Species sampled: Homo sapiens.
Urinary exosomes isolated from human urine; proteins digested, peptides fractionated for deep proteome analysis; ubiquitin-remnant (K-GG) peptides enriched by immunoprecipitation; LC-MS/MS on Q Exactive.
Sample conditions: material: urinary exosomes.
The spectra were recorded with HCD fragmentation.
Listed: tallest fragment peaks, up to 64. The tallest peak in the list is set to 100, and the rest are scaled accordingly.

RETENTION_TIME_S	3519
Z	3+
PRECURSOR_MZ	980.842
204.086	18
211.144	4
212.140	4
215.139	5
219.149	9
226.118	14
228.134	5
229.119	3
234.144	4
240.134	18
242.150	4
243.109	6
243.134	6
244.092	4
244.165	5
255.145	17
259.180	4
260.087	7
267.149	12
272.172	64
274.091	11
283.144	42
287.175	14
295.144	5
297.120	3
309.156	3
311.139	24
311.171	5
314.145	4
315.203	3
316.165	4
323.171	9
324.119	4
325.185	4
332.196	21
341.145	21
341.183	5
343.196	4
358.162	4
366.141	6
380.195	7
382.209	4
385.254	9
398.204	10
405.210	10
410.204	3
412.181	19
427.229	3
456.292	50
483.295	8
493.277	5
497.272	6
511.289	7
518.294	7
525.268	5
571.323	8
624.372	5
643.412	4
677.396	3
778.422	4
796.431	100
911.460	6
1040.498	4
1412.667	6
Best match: AIFFPAATGILAGANISGDLEDPQDAIPR (prob. 90%)
Molecular formula: C132H206N34O42 | Calculated mass: 2939.5029 Da | Backbone bonds with an ion: 9 of 28 | Order not fixed by the main ion series: A1-F3, F4-I16, S17-L20, P23-Q24, P28-R29
Annotation:
* 211.144 = IP internal
* 215.139 = LE-CO internal
* 226.118 = PQ internal
* 228.134 = NI internal
* 229.119 = DL internal
* 240.134 = PAA internal
* 242.150 = LAG internal
* 243.109 = GAN internal
* 243.134 = LE internal
* 244.092 = QD internal
* 255.145 = y2-NH3
* 260.087 = SGD internal
* 267.149 = FF-CO internal
* 272.172 = y2
* 295.144 = FF internal
* 314.145 = AGAN internal
* 316.165 = FPA internal
* 332.196 = b3
* 341.145 = DPQ internal
* 341.183 = y6-H2O 2+
* 343.196 = ATGI internal
* 358.162 = DLE internal
* 385.254 = y3
* 398.204 = PAATG internal
* 412.181 = PQDA internal
* 456.292 = y4
* 511.289 = PAATGI internal
* 525.268 = PQDAI internal
* 571.323 = y5
* 778.422 = y7-H2O
* 796.431 = y7
* 911.460 = y8
* 1040.498 = y9
* 1412.667 = y13